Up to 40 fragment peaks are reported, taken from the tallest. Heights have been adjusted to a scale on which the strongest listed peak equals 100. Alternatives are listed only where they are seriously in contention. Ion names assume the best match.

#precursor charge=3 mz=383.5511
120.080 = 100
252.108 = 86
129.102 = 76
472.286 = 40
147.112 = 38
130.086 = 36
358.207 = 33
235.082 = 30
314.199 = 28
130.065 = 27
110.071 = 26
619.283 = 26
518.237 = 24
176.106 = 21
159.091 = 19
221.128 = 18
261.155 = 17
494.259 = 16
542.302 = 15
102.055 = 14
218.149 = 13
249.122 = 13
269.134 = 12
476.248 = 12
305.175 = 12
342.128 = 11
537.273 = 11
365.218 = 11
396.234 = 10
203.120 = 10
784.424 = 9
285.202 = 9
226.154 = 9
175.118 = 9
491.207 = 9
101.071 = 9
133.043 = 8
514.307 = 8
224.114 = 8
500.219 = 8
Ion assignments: imm. Q 101.071, imm. E 102.055, imm. F 120.080, y1-H2O 129.102, y1-NH3 130.086, y1 147.112, y2 218.149, b2 285.202, y3 365.218, b3-NH3 396.234, y4-H2O 476.248, y4 494.259, a4 514.307, b4 542.302, b6 784.424
Putative peptide: RKQEIQ[+0.9840]FAK
Reliability: confident, 99%
Chemical formula: C51H85N15O15
Theoretical neutral mass: 1147.6350 Da
Error: -3.0 ppm
Matched intensity: 42%
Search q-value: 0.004
Protein match: Glucosidase 2 subunit beta (LOC116287952, A0A6P8HD93)
Protein positions: 138-146
Measured neutral mass: 1147.631 Da

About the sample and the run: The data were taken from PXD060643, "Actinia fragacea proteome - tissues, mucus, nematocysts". The sample was sourced from Actinia fragacea. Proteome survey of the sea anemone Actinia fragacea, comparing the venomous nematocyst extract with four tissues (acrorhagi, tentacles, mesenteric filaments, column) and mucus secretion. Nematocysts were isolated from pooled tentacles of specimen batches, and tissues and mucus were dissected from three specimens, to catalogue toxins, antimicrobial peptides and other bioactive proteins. Conditions of this sample: extract: SDT buffer protein extract, trypsin digest. Digestion: trypsin. Instrument = Q Exactive HF; fragmentation = HCD.